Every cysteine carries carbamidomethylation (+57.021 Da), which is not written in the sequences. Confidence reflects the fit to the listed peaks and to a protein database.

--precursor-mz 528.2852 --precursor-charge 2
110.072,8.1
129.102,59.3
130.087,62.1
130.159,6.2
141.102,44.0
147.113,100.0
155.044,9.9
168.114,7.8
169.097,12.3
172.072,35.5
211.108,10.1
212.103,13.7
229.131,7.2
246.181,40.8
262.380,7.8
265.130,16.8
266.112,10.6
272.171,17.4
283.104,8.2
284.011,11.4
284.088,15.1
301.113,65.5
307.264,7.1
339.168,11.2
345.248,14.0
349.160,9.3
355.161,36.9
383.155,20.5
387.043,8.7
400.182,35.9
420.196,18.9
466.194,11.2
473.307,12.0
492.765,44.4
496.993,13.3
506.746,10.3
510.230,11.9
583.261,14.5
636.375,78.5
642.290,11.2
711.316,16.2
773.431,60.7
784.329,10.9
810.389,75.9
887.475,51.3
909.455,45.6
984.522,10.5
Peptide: APNHYQVVK
P(correct): 0.99
PTMs: none; Theoretical neutral mass: 1054.5560 Da; Cleavages seen: 8 of 8; Source protein: Solute carrier family 15 member 1 (SLC15A1, P46059); Residues: 466-474; Protein's organism: Homo sapiens; Residues whose order the peaks leave open: none
Ion assignments:
y1: 147.113
y5: 636.375
b7: 810.389
y1-NH3: 130.087
y6: 773.431
y1-H2O: 129.102
y7: 887.475
b8: 909.455
y8 2+: 492.765
a2: 141.102
y2: 246.181
b4: 420.196
b3-H2O: 265.130
b6: 711.316
b5: 583.261
y3: 345.248
internal PN: 212.103
b2: 169.097
y4: 473.307
b3-NH3: 266.112
y8: 984.522
internal PNH: 349.160
imm. H: 110.072

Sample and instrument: The sample is from Homo sapiens. The fragments were produced by HCD.